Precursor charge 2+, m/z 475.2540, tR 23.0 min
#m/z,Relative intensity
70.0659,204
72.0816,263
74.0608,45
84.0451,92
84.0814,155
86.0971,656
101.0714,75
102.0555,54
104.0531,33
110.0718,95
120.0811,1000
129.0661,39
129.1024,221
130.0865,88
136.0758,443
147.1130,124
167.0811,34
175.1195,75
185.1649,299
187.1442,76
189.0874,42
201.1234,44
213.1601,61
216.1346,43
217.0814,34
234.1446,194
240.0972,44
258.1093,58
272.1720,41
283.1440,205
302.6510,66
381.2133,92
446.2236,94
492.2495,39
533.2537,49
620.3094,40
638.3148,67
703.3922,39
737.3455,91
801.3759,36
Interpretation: LVGFSPDSK (0.99)
PTMs: none; Chemical formula: C43H68N10O14; Intensity explained: 65%; Backbone bonds with an ion: 5 of 8; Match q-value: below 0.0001; Source protein: Transient receptor potential cation channel (A0A068Y1V8); Location: 749-757; Neutral mass: 948.493 Da; Stretches of unproven order: L1-V2, G3-F4, P6-D7
Assignments:
147.1130,y1
234.1446,y2
446.2236,y4
533.2537,y5
737.3455,y7
213.1601,b2
129.1024,y1-H2O
130.0865,y1-NH3
216.1346,y2-H2O
185.1649,a2
70.0659,immonium P
72.0816,immonium V
84.0814,immonium K-NH3
86.0971,immonium L/I
120.0811,immonium F

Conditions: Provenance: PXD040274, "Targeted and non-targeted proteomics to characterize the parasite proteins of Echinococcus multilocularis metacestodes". Sample species: Echinococcus multilocularis. Recorded for this sample: material: metacestode vesicle tissue; method: nanoLC C18, Q Exactive, data-dependent label-free. Digestion was done with trypsin. Method used for fragmentation: HCD.